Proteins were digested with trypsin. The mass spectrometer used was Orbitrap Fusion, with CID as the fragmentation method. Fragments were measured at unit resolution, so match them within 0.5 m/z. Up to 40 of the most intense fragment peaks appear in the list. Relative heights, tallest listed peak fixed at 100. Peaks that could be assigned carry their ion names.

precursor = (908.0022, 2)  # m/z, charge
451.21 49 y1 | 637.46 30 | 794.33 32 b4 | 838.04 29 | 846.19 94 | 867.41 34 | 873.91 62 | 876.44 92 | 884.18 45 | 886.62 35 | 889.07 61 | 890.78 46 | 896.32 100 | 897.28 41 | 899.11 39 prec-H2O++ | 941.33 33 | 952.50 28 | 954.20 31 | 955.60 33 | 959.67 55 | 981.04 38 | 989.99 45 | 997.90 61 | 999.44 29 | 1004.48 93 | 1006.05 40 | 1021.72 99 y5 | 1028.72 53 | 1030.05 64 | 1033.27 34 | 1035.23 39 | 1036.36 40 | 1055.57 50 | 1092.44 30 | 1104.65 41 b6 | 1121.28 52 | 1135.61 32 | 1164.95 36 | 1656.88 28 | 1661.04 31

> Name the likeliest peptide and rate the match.
[TMTpro]-C[Carbamidomethyl]TEVFYFLK[TMTpro]
Chance of being right: 95%
Close rivals: none

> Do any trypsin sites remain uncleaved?
The peptide contains none.

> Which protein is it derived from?
Zinc finger FYVE domain-containing protein 16 (ZFYVE16, Q7Z3T8), residues 1429 to 1437.

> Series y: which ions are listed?
y1 and y5.

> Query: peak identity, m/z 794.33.
The peak at m/z 794.33 is the ion b4, which here means the first 4 residues (CTEV), charge 1+.